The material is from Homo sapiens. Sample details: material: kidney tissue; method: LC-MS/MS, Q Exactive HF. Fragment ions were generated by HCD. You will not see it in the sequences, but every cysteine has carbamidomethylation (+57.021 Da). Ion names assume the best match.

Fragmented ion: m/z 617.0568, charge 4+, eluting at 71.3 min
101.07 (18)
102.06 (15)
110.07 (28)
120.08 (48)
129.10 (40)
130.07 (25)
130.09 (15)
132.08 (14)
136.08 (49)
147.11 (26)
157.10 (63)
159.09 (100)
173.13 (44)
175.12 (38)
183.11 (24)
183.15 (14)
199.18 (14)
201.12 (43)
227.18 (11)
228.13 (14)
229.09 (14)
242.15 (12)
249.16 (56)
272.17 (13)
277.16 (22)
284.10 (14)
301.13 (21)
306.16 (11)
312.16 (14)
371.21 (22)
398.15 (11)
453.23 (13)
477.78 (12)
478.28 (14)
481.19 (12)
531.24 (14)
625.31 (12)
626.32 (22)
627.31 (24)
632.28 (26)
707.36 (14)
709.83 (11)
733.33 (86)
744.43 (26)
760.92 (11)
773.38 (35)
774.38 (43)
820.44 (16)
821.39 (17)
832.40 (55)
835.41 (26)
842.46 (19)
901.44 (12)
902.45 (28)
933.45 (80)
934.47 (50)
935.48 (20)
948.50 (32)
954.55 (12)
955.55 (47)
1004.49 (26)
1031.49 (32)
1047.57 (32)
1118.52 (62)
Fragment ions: y1+ +K = 147.11, y3+ +HS = 371.21, y4+ +C = 531.24, y5+ +T = 632.28, y6+ +T = 733.33, y7+ +V = 832.40, y8+ +T = 933.45, y9+ +A = 1004.49, y10+ +N = 1118.52, y12++ +WN = 709.83, b2+ +VG = 157.10, b3+ +A = 228.13, b8+ = 821.39, b10+ +LL = 1047.57, y1-NH3+ = 130.09, a2+ = 129.10, internal TV-CO = 173.13, internal TV-H2O = 183.11, internal LL-CO = 199.18, internal TV = 201.12, internal LL = 227.18, internal NN = 229.09, internal WN = 301.13, internal PMHD = 481.19, internal PMHDLL = 707.36, Imm-H = 110.07, Imm-W = 159.09
Matches: {"VGAPMHDLLLWNNATVTTCHSK": "99%"}
Modifications: only the fixed ones
Elemental formula: C107H169N31O32S2
Precursor error: -0.4 ppm
Explained intensity: 51%
Measured neutral mass: 2464.198 Da
Order not fixed by the main ion series: V1-G2, P4-L8, W11-N12, H20-S21